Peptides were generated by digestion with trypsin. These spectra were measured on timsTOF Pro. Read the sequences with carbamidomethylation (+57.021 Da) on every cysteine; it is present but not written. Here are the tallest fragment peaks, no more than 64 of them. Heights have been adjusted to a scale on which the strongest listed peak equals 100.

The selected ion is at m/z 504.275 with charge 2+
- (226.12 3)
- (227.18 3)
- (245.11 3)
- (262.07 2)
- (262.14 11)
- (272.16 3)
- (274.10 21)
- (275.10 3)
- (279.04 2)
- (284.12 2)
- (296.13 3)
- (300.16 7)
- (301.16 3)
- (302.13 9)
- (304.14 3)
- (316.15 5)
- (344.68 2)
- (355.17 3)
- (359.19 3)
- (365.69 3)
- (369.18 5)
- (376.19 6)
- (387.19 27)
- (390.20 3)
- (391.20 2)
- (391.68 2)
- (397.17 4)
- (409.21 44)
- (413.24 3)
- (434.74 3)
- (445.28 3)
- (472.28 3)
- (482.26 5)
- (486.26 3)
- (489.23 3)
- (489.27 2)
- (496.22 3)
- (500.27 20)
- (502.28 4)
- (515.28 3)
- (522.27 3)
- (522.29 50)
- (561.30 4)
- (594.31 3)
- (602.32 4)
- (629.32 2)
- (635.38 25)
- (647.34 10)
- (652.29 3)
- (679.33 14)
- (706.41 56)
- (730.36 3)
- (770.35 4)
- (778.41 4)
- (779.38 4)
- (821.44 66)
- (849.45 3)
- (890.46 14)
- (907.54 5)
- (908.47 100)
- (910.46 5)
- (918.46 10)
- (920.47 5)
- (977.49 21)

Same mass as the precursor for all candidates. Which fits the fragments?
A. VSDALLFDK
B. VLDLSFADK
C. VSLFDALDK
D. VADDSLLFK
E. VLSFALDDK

Best fit: A
b and y ions that find a matching peak: 9 for A, 2 for B, 3 for C, 1 for D and 2 for E.

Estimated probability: 0.99
Labelled peaks:
262.14	y2 +DK
409.21	y3 +F
522.29	y4 +L
635.38	y5 +L
706.41	y6 +A
821.44	y7 +D
908.47	y8 +S
302.13	b3 +VSD
486.26	b5 +AL
245.11	y2-NH3
391.20	y3-H2O
890.46	y8-H2O
284.12	b3-H2O
355.17	b4-H2O
227.18	int. LL
274.10	int. SDA
300.16	int. DAL
376.19	int. LFD
387.19	int. SDAL
413.24	int. DALL
445.28	int. ALLF
489.27	int. LLFD